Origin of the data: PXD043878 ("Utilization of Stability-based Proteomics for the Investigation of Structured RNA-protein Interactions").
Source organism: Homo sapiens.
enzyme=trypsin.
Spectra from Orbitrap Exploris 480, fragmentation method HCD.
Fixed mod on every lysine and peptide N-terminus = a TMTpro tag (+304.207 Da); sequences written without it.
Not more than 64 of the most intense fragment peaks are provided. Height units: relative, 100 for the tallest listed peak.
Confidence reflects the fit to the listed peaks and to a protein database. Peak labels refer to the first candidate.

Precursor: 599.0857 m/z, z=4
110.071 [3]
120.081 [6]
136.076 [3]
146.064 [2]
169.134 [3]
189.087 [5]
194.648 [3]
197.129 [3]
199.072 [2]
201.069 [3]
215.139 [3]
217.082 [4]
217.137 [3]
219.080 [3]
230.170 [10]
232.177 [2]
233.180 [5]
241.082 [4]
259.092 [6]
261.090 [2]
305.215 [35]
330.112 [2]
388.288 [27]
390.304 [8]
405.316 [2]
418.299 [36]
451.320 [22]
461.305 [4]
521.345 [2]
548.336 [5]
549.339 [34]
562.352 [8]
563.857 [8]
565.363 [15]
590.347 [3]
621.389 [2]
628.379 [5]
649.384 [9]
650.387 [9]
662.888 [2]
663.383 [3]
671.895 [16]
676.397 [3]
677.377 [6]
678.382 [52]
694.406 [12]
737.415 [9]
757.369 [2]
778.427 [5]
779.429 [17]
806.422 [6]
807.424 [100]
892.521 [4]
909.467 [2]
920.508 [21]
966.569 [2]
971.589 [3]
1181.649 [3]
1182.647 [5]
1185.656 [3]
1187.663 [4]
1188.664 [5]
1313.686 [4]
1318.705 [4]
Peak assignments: y1+ +K = 451.320 | y2+ +N = 565.363 | y3+ +E = 694.406 | y4++ +K = 563.857 | y5++ +E = 628.379 | y6++ +S = 671.895 | y7++ +M = 737.415 | b1+ +L = 418.299 | b2+ +M = 549.339 | b3+ +E = 678.382 | b4+ +E = 807.424 | b5+ +I = 920.508 | y2-NH3+ = 548.336 | y3-H2O+ = 676.397 | y3-NH3+ = 677.377 | y6-H2O++ = 662.888 | y6-NH3++ = 663.383 | a1+ = 390.304 | a2+ = 521.345 | a3+ = 650.387 | a4+ = 779.429 | internal SE-CO = 189.087 | internal SE-H2O = 199.072 | internal MS-H2O = 201.069 | internal SE = 217.082 | internal MS = 219.080 | internal EE-H2O = 241.082 | internal EE = 259.092 | internal ME = 261.090 | internal EK = 562.352 | internal SEK = 649.384 | internal SEKE = 778.427 | intact tag = 305.215
Best hit: LMEEIMSEKENK
Posterior probability: 99%
Mods: only the fixed ones | Elemental formula: C85[13C]21H180N18[15N]6O32S2 | Error: -1.1 ppm | Matched intensity: 78% | Cleavages seen: 11 of 11 | Source protein: Probable ATP-dependent RNA helicase DDX5 (DDX5, P17844) | Position in protein: 332-343 | Organism: Homo sapiens | Residues whose order the peaks leave open: none